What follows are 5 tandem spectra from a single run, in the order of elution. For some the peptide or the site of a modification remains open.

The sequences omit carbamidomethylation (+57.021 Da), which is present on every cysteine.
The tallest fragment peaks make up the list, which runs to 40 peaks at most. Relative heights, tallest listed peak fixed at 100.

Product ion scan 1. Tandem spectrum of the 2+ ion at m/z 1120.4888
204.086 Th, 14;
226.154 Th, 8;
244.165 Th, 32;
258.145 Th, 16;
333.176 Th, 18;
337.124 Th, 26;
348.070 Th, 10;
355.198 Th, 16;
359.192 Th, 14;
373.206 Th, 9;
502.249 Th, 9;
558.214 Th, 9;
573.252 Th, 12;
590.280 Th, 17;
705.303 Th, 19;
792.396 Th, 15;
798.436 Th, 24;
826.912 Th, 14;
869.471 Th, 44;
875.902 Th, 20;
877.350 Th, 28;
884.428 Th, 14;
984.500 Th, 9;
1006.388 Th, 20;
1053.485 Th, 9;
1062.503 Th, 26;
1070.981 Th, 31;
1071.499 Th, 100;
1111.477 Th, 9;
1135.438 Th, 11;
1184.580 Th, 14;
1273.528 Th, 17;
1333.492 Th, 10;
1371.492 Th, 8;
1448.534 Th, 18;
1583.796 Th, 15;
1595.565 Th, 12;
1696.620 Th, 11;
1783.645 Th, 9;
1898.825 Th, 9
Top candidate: ASTDNS[Phospho]PSSKAEDAPAKEEPK at M+1 (confidence 85%)
Theoretical neutral mass: 2237.9689 Da; Cleavages seen: 9 of 20
Assigned peaks:
869.471,y8
244.165,y2
798.436,y7
875.902,y16++
355.198,y3-H2O
792.396,y15++
1583.796,y15
1184.580,y11
826.912,y16-H3PO4++
373.206,y3
1111.477,parent-NH3++
502.249,y4
984.500,y9
558.214,b6-H3PO4
226.154,y2-H2O

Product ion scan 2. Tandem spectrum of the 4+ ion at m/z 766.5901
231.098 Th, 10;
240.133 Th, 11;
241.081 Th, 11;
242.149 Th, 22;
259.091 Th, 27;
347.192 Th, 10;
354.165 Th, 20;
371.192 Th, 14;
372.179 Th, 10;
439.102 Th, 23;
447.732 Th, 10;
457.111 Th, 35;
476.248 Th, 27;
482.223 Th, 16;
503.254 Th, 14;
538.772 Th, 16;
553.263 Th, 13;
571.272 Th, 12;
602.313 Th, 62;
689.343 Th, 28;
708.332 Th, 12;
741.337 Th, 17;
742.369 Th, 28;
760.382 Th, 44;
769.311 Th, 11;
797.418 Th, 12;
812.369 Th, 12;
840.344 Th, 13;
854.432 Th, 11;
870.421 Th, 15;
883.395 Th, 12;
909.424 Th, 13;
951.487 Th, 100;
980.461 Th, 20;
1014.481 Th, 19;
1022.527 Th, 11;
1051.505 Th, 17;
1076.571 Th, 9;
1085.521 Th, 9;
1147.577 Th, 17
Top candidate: EELQANGSAPAADKEEPAAAGSGAAS[Phospho]PSAAEK at M+1 (confidence 45%); else EELQAN[Deamidated]GSAPAADKEEPAAAGS[Phospho]GAASPSAAEK (confidence 35%); else EELQANGSAPAADKEEPAAAGS[Phospho]GAASPSAAEK at M+1 (confidence 10%)
Assigned peaks (first sequence):
602.313,y6
742.369,y8-H3PO4
259.091,b2
354.165,b3-H2O
1014.481,y12-H3PO4
482.223,b4-H2O
870.421,y10-H3PO4
371.192,ELQ internal
553.263,b5-H2O
840.344,y8
571.272,b5
240.133,APA internal
241.081,b2-H2O
769.311,y7
372.179,b3
231.098,a2
347.192,y3
1085.521,y13-H3PO4

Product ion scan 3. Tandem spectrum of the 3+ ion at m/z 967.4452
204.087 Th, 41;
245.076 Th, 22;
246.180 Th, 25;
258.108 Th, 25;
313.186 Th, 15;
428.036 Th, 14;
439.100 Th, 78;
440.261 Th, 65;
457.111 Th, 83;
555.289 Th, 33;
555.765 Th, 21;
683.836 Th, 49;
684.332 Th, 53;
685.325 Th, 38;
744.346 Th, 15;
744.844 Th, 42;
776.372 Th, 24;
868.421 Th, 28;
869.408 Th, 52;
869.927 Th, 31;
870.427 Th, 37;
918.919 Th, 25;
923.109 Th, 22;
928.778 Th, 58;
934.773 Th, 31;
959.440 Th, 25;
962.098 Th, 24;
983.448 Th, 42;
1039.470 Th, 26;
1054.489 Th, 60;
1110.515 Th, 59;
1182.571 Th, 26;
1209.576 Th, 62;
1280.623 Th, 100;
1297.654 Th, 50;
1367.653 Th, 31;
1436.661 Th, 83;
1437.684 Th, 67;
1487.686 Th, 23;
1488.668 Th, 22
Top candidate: GEAAAERPGEAAVASSPS[Phospho]KANGQEN[Deamidated]GHVK (confidence 90%)
Theoretical neutral mass: 2899.3098 Da; Cleavages seen: 16 of 28
Assigned peaks:
1280.623,b14
1436.661,b16-H2O
440.261,y4
1209.576,b13
1054.489,y10
1110.515,b12
684.332,y6
869.408,y8
983.448,y9
685.325,b7
555.289,y5
1367.653,b15
934.773,parent-H3PO4+++
1182.571,y11
1039.470,b11
959.440,b20++
258.108,b3
246.180,y2
776.372,b17++
245.076,EN[Deamidated] internal
555.765,b12++
313.186,AAVA internal

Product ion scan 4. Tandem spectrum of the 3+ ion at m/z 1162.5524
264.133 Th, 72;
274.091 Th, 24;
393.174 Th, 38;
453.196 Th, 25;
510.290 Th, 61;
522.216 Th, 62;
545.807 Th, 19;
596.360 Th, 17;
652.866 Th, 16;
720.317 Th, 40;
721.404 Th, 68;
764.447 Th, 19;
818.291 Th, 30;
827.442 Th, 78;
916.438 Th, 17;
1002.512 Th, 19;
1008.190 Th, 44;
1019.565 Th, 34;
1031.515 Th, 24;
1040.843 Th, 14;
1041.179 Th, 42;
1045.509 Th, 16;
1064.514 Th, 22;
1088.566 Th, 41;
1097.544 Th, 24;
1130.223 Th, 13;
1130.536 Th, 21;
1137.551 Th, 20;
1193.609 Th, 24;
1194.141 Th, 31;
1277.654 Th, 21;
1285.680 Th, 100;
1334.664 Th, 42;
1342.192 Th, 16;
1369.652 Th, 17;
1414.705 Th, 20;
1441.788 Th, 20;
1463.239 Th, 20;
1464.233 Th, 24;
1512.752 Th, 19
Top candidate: T[Phospho]PSPPEEPSPLPS[Phospho]PTASPN[Deamidated]HTLAPASPAPARPR (confidence 90%)
Theoretical neutral mass: 3484.6065 Da; Cleavages seen: 10 of 32
Assigned peaks:
1285.680,y26-H3PO4++
827.442,y16++
721.404,y14++
510.290,y10++
1334.664,y26++
1041.179,y30+++ iso1
1088.566,y22-H3PO4++
720.317,b7-H3PO4
1019.565,y10
818.291,b7
453.196,PPEE internal
1463.239,y29-H3PO4++
1137.551,y22++
1441.788,y14
1414.705,y28-H3PO4++
764.447,y7
545.807,y11++
596.360,y5
652.866,y13++
1040.843,y30+++

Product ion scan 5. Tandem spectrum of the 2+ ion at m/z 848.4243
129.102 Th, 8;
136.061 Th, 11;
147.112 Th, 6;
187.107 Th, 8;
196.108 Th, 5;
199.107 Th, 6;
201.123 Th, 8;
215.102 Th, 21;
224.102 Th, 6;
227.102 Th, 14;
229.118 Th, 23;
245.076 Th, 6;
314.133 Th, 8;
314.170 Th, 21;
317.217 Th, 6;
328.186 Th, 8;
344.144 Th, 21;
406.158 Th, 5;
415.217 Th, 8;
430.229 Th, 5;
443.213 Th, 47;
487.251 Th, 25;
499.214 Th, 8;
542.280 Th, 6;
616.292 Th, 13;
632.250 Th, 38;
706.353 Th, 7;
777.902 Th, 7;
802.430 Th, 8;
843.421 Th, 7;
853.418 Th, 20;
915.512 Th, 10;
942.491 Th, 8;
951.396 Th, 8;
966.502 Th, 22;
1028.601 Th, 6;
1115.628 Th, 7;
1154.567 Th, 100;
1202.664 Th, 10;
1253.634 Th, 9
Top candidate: unassigned

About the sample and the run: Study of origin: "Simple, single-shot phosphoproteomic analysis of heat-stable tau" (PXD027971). Species in the dataset: Macaca mulatta and Rattus norvegicus. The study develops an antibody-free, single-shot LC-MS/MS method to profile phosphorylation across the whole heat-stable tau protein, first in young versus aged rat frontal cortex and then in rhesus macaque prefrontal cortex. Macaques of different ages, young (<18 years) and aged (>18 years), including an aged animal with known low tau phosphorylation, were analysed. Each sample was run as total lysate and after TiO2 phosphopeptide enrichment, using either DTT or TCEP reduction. Experimental condition: material: dorsolateral prefrontal cortex; time: 15.5 years of age; age group: young; extract: heat-stable fraction, TiO2 phosphopeptide enrichment. Proteolysis was carried out with trypsin. Mass spectrometer: Q Exactive.